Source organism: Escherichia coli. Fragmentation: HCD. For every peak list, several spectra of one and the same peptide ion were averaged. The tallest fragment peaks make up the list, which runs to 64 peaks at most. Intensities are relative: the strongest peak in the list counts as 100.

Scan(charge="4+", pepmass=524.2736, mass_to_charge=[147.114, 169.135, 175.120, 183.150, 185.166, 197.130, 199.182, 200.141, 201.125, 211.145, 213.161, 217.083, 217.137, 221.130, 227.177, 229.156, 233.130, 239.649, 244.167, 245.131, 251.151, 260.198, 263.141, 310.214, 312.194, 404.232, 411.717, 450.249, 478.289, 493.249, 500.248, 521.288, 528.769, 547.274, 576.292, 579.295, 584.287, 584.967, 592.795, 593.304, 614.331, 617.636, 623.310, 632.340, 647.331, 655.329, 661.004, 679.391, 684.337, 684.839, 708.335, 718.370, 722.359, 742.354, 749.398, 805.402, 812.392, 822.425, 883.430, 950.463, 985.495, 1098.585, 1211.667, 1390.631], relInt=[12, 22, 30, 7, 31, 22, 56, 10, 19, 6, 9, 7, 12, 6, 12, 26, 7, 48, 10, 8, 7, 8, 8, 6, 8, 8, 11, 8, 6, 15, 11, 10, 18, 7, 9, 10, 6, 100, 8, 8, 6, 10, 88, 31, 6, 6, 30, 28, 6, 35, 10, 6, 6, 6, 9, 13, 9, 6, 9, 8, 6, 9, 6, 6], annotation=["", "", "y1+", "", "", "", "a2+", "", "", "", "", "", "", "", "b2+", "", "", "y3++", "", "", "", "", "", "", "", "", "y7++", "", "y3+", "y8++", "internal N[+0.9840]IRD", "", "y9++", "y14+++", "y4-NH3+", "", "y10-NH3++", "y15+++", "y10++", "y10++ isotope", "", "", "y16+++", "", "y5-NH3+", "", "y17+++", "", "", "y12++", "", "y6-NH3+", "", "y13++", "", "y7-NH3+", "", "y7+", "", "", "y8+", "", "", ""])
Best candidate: LLN[+0.9840]IRDPSQAYSAADFRR
Assignment confidence: medium
Close rivals: LLDIRDPSQAYSAADFRR (very low)